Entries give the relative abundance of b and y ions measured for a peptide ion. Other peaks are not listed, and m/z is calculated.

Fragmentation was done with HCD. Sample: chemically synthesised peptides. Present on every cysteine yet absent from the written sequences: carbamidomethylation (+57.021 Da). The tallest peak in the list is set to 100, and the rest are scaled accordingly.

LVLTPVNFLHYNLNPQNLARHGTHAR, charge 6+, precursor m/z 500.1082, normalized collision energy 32
175.1190 <8> [y1] | 181.0996 <1> [y5+++] | 192.1111 <1> [y3++] | 213.1598 <36> [b2] | 246.1561 <2> [y2] | 271.1457 <2> [y5++] | 326.2438 <10> [b3] | 339.6751 <2> [y6++] | 340.1933 <13> [y9+++] | 378.2076 <2> [y10+++]
383.2150 <2> [y3] | 417.7257 <2> [y7++] | 420.8938 <1> [y11+++] | 427.2915 <26> [b4] | 453.2443 <100> [y8++] | 453.2447 <100> [y12+++] | 484.2627 <3> [y4] | 491.2590 <5> [y13+++] | 509.7863 <13> [y9++] | 524.3442 <10> [b5]
541.2841 <5> [y5] | 566.8077 <59> [y10++] | 630.8370 <24> [y11++] | 667.0088 <5> [y17+++] | 678.3430 <4> [y6] | 679.3634 <66> [y12++] | 704.7034 <1> [y18+++] | 706.3903 <1> [b12++] | 736.3849 <7> [y13++] | 753.7263 <1> [y19+++]
791.7405 <3> [y20+++] | 792.9269 <2> [y14++] | 824.7634 <2> [y21+++] | 849.9484 <2> [y15++] | 931.4800 <3> [y16++] | 1000.0095 <1> [y17++]

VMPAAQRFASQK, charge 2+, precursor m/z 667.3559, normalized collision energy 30
147.1128 <7> [y1] | 231.1162 <5> [b2] | 275.1714 <1> [y2] | 362.2034 <2> [y3] | 433.2405 <1> [y4] | 468.2565 <1> [y8++] | 470.2432 <1> [b5] | 503.7751 <1> [y9++] | 552.3015 <100> [y10++] | 617.8217 <13> [y11++]
736.4100 <1> [y6] | 864.4686 <2> [y7] | 935.5057 <3> [y8] | 972.5084 <2> [b9] | 1006.5428 <3> [y9] | 1059.5404 <1> [b10] | 1103.5956 <25> [y10] | 1187.5990 <1> [b11]

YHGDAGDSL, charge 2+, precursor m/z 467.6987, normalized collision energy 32
110.0706 <17> [imm. H] | 132.1019 <84> [y1] | 219.1339 <54> [y2] | 301.1295 <100> [b2] | 358.1510 <14> [b3] | 358.6353 <2> [b7++] | 402.1514 <3> [b8++] | 473.1779 <18> [b4] | 544.2150 <29> [b5] | 601.2365 <39> [b6]
716.2634 <66> [b7] | 803.2955 <37> [b8]